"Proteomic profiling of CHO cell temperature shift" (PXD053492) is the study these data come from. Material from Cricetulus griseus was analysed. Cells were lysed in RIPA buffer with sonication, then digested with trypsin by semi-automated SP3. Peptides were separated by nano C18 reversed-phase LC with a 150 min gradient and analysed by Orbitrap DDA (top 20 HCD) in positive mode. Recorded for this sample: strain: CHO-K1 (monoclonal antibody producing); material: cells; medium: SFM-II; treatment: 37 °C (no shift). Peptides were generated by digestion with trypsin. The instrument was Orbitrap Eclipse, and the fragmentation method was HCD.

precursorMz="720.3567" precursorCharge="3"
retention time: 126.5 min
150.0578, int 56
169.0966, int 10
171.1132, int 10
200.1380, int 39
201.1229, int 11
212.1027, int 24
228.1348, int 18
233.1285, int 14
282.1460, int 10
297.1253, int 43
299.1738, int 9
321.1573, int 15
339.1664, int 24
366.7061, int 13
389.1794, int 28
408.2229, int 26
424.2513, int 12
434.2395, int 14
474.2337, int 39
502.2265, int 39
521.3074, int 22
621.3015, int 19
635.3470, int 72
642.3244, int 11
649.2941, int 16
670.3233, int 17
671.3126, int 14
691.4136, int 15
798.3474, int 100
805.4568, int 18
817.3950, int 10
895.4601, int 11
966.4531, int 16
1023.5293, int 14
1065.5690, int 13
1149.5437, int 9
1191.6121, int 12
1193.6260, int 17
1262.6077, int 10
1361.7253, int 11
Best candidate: AVPNPVINPYQPAPPSGYFM (prob. 90%)
Modifications: none
Mass error: -3.5 ppm
Intensity explained: 61%
Cleavages seen: 8 of 19
Specificity: one end was not made by the enzyme
Order not fixed by the main ion series: A1-V2, P3-I7, P9-Y10, P12-A13, P14-Y18
Annotation: [(150.0578, "y1"), (171.1132, "b2"), (282.1460, "internal-PPS"), (297.1253, "y2"), (339.1664, "internal-PPSG"), (389.1794, "internal-PYQ"), (408.2229, "internal-VPNP"), (502.2265, "internal-PPSGY"), (521.3074, "internal-PNPVI"), (635.3470, "internal-PNPVIN"), (649.2941, "internal-PPSGYF"), (691.4136, "b7"), (798.3474, "y7"), (805.4568, "b8"), (966.4531, "y9"), (1065.5690, "b10"), (1193.6260, "b11"), (1361.7253, "b13")]